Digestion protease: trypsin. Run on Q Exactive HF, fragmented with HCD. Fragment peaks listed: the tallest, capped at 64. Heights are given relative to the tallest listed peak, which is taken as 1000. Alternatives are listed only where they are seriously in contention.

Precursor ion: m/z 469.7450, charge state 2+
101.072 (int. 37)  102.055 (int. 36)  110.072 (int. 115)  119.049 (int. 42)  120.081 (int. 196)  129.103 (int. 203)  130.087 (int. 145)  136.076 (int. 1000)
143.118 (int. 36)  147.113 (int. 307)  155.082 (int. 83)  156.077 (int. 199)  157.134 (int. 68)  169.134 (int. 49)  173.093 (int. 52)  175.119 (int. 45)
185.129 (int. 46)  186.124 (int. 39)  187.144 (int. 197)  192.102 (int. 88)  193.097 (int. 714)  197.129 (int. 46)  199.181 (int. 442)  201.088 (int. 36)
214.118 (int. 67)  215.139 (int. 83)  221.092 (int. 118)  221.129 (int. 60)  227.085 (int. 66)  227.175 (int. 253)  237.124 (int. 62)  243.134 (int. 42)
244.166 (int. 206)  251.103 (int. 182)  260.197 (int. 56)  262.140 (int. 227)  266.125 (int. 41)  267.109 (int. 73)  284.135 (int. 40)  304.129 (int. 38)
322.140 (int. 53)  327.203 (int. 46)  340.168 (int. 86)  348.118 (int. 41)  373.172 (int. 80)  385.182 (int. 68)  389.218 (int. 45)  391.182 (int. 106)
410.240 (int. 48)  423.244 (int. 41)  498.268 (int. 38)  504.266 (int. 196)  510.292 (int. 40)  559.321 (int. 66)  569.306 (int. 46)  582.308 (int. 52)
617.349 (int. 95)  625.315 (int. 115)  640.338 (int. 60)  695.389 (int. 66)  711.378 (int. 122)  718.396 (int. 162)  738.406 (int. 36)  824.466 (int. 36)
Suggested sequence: GYTILEDK
Estimated probability: 99%
Competing matches: none
PTMs: none | Explained intensity: 60% | Bond coverage: 6 of 7 | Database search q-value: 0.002
Annotated peaks: 102.055 is immonium E | 129.103 is y1-H2O | 130.087 is y1-NH3 | 136.076 is immonium Y | 147.113 is y1 | 187.144 is TI-CO internal | 193.097 is a2 | 197.129 is TI-H2O internal | 199.181 is IL-CO internal | 215.139 is TI internal | 221.092 is b2 | 227.175 is IL internal | 243.134 is LE internal | 262.140 is y2 | 304.129 is b3-H2O | 322.140 is b3 | 373.172 is y3-H2O | 391.182 is y3 | 504.266 is y4 | 617.349 is y5 | 718.396 is y6